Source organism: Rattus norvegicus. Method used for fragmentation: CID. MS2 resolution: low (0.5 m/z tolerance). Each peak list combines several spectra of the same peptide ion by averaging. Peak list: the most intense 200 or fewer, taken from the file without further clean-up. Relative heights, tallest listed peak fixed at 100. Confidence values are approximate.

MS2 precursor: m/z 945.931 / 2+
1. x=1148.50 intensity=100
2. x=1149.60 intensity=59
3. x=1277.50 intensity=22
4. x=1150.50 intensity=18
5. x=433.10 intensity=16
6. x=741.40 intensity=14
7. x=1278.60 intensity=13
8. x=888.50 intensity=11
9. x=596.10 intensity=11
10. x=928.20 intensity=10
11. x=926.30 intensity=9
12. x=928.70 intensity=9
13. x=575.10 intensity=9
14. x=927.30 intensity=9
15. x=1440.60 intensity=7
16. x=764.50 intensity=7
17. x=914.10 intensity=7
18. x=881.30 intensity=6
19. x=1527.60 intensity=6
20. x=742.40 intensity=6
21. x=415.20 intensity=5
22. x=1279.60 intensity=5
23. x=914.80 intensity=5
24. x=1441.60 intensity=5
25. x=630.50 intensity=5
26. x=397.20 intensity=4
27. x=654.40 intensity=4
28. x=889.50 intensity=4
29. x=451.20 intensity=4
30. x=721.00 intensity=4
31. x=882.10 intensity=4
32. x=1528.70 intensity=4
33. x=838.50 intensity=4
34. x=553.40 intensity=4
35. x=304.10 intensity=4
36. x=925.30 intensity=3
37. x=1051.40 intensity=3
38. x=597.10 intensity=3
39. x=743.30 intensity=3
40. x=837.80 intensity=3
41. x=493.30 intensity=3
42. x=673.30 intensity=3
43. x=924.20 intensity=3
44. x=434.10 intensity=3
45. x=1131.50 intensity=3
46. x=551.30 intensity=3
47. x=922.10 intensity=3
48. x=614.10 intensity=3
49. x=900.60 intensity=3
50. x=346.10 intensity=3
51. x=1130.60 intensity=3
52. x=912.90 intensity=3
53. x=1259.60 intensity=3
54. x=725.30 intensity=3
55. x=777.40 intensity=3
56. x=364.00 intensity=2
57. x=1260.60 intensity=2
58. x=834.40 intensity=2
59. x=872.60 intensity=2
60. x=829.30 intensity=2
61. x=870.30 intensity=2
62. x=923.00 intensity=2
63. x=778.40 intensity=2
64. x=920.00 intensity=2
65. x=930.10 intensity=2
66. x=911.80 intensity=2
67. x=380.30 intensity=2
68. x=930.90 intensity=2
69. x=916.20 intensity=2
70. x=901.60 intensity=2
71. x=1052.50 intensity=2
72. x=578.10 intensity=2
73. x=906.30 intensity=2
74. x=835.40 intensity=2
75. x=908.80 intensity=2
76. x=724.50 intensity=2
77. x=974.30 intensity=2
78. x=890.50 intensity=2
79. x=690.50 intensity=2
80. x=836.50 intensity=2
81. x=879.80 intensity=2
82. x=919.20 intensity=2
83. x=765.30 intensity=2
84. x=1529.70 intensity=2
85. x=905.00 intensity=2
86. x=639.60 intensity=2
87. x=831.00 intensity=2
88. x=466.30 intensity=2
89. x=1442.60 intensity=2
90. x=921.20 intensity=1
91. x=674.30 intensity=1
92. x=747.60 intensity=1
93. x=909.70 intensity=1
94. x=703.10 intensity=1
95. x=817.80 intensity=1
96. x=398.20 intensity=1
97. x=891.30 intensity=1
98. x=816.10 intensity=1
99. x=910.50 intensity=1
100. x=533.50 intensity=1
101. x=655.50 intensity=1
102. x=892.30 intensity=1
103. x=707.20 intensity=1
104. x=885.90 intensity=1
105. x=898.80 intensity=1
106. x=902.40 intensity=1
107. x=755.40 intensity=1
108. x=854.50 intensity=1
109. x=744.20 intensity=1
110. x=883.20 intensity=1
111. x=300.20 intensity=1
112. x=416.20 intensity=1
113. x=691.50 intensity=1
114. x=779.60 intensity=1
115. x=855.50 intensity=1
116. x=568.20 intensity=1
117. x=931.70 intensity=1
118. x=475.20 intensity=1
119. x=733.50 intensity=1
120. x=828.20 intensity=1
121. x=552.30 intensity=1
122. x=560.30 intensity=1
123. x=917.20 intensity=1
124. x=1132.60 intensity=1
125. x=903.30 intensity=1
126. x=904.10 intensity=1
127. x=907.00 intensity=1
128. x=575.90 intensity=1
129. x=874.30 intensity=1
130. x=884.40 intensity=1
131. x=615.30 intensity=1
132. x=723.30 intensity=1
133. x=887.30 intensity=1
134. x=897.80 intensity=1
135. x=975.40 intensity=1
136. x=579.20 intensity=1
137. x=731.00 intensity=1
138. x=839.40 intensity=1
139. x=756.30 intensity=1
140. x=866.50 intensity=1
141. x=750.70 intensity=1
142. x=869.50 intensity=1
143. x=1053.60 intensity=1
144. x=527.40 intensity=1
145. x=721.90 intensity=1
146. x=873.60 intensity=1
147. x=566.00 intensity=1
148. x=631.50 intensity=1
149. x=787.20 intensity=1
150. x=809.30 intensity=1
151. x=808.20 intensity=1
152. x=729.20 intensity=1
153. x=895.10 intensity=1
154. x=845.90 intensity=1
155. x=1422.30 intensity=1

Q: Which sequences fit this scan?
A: [Acetyl]-SSFSYEPYFSTSYKR
Confidence: 0.99
Runners-up: none close

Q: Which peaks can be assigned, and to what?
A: 553.40 = y4+, 654.40 = y5+, 741.40 = y6+, 888.50 = y7+, 1051.40 = y8+, 1148.50 = y9+, 575.10 = y9++, 1277.50 = y10+, 1440.60 = y11+, 1527.60 = y12+, 837.80 = y13++, 881.30 = y14++, 364.00 = b3+, 451.20 = b4+, 614.10 = b5+, 870.30 = y7-H2O+, 1130.60 = y9-H2O+, 1131.50 = y9-NH3+, 1259.60 = y10-H2O+, 346.10 = b3-H2O+, 433.10 = b4-H2O+, 596.10 = b5-H2O+, 725.30 = b6-H2O+, 434.10 = b4-H2O+ isotope, 597.10 = b5-H2O+ isotope, 655.50 = y5+ isotope, 742.40 = y6+ isotope, 889.50 = y7+ isotope, 1052.50 = y8+ isotope, 1132.60 = y9-NH3+ isotope, 1149.60 = y9+ isotope, 1278.60 = y10+ isotope, 1441.60 = y11+ isotope, 1528.70 = y12+ isotope